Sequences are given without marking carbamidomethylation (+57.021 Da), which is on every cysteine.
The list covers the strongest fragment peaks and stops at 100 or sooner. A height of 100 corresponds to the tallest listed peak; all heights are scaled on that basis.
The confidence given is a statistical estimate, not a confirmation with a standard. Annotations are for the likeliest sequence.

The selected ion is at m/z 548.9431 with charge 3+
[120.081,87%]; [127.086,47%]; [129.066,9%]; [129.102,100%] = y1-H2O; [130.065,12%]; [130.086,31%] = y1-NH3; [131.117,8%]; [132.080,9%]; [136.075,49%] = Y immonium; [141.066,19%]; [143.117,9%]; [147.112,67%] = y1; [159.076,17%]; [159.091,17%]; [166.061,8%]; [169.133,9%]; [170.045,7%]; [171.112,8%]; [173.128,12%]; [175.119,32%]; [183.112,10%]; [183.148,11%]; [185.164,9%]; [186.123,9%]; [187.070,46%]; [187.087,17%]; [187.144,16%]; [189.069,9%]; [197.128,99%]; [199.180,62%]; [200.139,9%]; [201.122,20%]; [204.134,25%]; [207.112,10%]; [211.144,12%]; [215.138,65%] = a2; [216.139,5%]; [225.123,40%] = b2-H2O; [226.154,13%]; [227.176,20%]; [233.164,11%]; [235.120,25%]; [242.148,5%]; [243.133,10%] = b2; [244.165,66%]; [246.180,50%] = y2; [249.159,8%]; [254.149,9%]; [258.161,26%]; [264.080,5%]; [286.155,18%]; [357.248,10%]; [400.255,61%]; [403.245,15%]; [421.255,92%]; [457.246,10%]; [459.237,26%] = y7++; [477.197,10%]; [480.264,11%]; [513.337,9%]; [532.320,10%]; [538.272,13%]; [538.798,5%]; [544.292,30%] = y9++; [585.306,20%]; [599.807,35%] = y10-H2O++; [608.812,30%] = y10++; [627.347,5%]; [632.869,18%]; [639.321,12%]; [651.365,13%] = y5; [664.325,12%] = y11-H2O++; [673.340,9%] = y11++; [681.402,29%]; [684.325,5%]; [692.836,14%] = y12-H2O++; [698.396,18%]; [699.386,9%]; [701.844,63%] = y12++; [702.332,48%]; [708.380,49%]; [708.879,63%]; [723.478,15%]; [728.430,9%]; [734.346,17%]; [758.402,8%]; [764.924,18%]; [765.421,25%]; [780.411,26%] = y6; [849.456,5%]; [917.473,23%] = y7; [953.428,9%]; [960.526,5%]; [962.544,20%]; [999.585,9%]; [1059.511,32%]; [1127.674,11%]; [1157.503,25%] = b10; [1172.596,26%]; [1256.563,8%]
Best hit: ELGEEGLHEYLEVK, 99%
Formula: C73H113N17O26; Monoisotopic mass: 1643.8043 Da; Precursor neutral mass: 1643.807 Da

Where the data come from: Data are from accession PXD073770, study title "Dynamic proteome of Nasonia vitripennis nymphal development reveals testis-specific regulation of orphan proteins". The material is from Nasonia vitripennis. The proteins underwent trypsin digestion. MS instrument: Q Exactive HF.